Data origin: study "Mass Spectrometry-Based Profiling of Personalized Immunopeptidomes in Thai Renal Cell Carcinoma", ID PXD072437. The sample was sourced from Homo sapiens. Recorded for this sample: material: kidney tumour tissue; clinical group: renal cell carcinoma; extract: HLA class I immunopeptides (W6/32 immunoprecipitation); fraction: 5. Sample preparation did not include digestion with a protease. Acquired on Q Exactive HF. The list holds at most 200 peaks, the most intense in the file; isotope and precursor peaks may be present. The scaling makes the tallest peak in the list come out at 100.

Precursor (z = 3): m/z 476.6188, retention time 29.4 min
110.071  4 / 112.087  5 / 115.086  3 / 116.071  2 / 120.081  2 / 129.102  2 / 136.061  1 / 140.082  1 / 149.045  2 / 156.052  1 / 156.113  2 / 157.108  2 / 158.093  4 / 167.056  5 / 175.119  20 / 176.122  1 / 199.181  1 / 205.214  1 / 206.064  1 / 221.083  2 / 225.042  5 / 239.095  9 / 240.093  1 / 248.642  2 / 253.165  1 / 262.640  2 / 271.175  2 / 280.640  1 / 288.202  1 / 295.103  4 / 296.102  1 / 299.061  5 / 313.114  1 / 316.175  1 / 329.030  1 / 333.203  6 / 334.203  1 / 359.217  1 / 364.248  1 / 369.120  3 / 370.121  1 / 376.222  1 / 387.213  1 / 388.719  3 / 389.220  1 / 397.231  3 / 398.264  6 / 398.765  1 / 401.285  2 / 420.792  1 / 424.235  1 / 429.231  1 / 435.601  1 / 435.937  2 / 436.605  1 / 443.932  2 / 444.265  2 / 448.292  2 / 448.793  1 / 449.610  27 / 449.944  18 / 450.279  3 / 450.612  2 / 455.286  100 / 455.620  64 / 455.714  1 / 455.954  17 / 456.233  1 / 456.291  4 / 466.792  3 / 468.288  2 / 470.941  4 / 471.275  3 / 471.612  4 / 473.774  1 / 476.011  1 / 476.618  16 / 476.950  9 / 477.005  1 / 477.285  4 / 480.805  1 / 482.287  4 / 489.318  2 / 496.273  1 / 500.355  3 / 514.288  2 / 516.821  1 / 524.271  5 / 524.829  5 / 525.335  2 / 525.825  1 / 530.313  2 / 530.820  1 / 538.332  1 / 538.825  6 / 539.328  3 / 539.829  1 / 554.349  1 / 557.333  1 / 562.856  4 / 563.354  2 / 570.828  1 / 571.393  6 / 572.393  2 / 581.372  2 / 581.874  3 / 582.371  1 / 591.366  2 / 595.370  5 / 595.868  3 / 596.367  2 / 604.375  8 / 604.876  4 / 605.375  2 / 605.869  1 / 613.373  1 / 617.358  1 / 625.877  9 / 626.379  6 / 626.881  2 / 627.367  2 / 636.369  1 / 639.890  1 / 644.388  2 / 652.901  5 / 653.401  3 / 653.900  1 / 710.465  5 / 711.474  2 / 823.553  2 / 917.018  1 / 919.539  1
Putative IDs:
1. RM[+15.9949]FHIRAVILR	0.99
Elemental formula: C64H110N22O13S | Backbone bonds with an ion: 10 of 10 | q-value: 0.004 | Organism: Homo sapiens | Observed mass: 1426.835 Da
Assignments: 110.07 = immonium H, 112.09 = immonium R-NH3, 120.08 = immonium F, 157.11 = y1-H2O, 158.09 = y1-NH3, 175.12 = y1, 176.12 = y1 13C, 271.18 = y2-NH3, 288.20 = y2, 364.25 = y6++, 387.21 = b3-CH4SO, 401.29 = y3, 420.79 = y7++, 429.23 = b6++, 455.29 = parent-CH4SO+++, 455.62 = parent-CH4SO+++ 13C, 455.95 = parent-CH4SO+++ 13C2, 456.23 = b7-NH3++, 456.29 = parent-CH4SO+++ 13C3, 470.94 = parent-NH3+++, 471.28 = parent-NH3+++ 13C, 471.61 = parent-NH3+++ 13C2, 476.62 = parent+++, 476.95 = parent+++ 13C, 477.29 = parent+++ 13C2, 480.81 = y8-NH3++, 489.32 = y8++, 500.36 = y4, 514.29 = b8++, 524.27 = b4-CH4SO, 562.86 = y9++, 563.35 = y9++ 13C, 570.83 = b9++, 571.39 = y5, 572.39 = y5 13C, 604.38 = y10-CH4SO++, 604.88 = y10-CH4SO++ 13C, 605.38 = y10-CH4SO++ 13C2, 627.37 = b10++, 636.37 = y10++, 710.47 = y6-NH3, 711.47 = y6-NH3 13C, 823.55 = y7-NH3